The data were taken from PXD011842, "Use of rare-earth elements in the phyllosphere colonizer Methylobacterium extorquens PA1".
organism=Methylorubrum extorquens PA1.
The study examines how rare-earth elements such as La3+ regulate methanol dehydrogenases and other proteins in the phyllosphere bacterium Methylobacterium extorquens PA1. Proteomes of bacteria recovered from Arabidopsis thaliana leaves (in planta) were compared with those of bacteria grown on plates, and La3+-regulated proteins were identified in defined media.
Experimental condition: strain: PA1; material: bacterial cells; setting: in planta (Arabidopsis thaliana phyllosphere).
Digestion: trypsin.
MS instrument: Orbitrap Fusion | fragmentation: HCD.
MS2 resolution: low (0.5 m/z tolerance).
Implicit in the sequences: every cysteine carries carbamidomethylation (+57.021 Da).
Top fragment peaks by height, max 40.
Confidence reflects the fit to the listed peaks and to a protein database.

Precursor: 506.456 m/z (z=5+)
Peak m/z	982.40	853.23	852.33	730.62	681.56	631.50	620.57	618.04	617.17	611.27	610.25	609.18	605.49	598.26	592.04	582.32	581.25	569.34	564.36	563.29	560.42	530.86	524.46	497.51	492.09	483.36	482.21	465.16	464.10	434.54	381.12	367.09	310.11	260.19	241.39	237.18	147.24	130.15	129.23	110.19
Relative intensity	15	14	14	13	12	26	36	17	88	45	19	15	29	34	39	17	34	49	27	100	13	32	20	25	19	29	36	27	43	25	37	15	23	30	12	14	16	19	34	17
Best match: [Carbamyl]-EHATVVGSDGGHVGTVDHVGKGEIK (fairly high)
PTMs: carbamylation on the N-terminus | Formula: C106H170N34O38 | Calculated monoisotopic mass: 2527.2415 Da | Share of listed intensity explained: 58%
Annotation:
* 110.19 = imm(H)
* 147.24 = y1
* 260.19 = y2
* 310.11 = b2
* 381.12 = b3
* 434.54 = y8++
* 482.21 = b4
* 530.86 = y16+++
* 563.29 = b5-H2O
* 564.36 = b5-H2O iso1
* 569.34 = y17+++
* 581.25 = b5
* 582.32 = b5 iso1
* 598.26 = y18+++
* 617.17 = y19+++
* 620.57 = y12++
* 631.50 = y6
* 853.23 = y17++
* 982.40 = y9